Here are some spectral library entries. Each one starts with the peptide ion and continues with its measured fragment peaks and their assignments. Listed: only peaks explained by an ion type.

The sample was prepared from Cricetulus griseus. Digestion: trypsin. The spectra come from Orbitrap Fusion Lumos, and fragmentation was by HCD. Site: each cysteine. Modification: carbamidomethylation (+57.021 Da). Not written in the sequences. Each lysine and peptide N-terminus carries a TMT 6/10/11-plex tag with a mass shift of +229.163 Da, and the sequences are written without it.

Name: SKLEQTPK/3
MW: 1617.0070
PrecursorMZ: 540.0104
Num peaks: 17
230.1703 100 tag ion
317.2030 11 b1+
337.7343 12 b2++
376.2764 29 y1+
394.2764 8 b3++
458.7970 36 b4++
473.3286 84 y2+
522.8270 33 b5++
534.0064 11 parent-H2O+++
573.3508 17 b6++
574.3763 16 y3+
702.4352 10 y4+
831.4782 8 y5+
916.5871 10 b4+
944.5614 8 y6+
1044.6455 11 b5+
1145.6930 10 b6+
Confidence: high

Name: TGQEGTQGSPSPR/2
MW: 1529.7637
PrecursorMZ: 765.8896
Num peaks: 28
175.1187 19 y1+
230.1699 87 tag ion
255.1449 100 y2-NH3+
272.1715 25 y2+
303.2229 27 a1+
331.2180 28 b1+
388.2402 16 b2+
439.2290 28 y4-NH3+
456.2560 29 y4+
488.3033 20 a3+
516.2980 42 b3+
600.3102 24 y6+
617.3458 25 a4+
645.3408 38 b4+
702.3624 26 b5+
756.8839 52 parent-H2O++
803.4098 22 b6+
886.4378 78 y9+
903.4744 17 a7+
931.4684 31 b7+
988.4894 36 b8+
1015.4829 24 y10+
1047.5277 33 a9+
1057.5111 22 b9-H2O+
1075.5225 57 b9+
1200.5612 68 y12+
1231.6125 16 a11+
1259.6086 18 b11+
Confidence: high

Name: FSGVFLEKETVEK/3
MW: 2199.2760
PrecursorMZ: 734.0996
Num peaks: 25
120.0808 8 immonium F
230.1704 100 tag ion
349.2445 11 a1+
376.2766 34 y1+
377.2396 15 b1+
464.2706 7 b2+
505.3195 14 y2+
521.2932 13 b3+
592.3659 11 a4+
596.3719 14 y6++
604.3871 9 y3+
620.3613 25 b4+
683.9116 6 b8++
705.4351 18 y4+
717.4354 7 y8++
728.0970 7 parent-H2O+++
748.4324 11 b9++
767.4297 20 b5+
790.9697 10 y9++
798.9567 11 b10++
834.4810 16 y5+
880.5139 10 b6+
912.5305 14 y12++
913.0170 10 b12++
1009.5569 16 b7+
Confidence: high